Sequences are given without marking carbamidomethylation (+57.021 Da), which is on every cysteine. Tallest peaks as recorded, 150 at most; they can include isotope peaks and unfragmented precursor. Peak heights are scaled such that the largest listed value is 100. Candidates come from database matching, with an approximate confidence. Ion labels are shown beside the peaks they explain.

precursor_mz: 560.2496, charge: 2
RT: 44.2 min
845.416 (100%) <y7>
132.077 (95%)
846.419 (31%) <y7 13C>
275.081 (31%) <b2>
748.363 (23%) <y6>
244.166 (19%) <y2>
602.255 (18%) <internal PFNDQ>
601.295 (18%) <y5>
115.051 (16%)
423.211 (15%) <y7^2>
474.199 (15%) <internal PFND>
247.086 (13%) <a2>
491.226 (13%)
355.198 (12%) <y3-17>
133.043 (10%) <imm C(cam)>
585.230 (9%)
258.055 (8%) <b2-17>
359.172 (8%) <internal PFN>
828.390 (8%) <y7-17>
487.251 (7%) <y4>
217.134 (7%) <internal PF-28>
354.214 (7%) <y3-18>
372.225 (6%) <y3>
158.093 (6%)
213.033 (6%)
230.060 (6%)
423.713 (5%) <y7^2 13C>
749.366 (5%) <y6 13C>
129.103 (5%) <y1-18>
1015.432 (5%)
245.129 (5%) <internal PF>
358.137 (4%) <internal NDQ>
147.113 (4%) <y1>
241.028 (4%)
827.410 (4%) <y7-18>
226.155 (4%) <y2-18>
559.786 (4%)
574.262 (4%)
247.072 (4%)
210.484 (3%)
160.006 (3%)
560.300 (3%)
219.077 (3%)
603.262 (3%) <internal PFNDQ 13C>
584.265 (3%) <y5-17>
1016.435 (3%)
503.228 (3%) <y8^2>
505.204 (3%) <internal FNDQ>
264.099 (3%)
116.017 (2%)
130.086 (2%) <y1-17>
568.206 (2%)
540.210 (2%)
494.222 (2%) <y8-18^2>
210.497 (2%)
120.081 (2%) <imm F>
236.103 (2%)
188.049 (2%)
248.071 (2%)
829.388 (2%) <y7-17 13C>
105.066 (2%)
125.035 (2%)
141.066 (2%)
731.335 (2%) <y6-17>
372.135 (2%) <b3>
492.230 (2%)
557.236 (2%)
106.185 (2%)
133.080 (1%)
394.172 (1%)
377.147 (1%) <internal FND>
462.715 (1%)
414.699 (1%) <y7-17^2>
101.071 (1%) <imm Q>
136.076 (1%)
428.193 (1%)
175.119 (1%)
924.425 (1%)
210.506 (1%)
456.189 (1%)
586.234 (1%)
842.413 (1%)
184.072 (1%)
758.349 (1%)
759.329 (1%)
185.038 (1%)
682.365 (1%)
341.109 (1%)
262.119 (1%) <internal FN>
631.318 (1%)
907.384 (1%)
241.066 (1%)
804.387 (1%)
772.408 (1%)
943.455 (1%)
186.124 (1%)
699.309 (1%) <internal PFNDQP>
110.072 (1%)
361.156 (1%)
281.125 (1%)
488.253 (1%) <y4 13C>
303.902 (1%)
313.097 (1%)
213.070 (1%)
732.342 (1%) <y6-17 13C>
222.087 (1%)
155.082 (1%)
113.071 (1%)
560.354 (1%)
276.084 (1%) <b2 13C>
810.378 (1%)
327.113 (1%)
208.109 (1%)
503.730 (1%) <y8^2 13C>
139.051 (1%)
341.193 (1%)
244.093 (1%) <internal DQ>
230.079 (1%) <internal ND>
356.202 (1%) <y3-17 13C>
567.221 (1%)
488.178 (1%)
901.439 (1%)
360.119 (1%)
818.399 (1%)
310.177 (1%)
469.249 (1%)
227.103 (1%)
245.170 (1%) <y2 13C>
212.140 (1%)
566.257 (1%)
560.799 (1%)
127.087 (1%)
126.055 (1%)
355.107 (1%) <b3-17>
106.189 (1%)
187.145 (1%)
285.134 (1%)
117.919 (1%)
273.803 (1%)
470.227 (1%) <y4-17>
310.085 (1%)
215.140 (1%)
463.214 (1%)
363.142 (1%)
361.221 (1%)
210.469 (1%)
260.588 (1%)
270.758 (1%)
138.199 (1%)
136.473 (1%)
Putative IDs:
#1 NCPFNDQPK: confident, 99%
Formula: C47H70N14O16S
Precursor mass error: +2.8 ppm
Cleavages seen: 8 of 8
Neutral mass: 1118.485 Da
Residues the ladder does not order: none

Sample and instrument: The biological material was derived from Homo sapiens. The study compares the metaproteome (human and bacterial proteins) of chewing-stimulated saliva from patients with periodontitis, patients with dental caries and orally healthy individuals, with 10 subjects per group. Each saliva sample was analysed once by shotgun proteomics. Sample conditions: material: stimulated saliva; extract: LysC and trypsin digest; method: nano-LC C18 reversed phase, Q Exactive HF, top12 DDA HCD. Spectra were acquired by HCD fragmentation.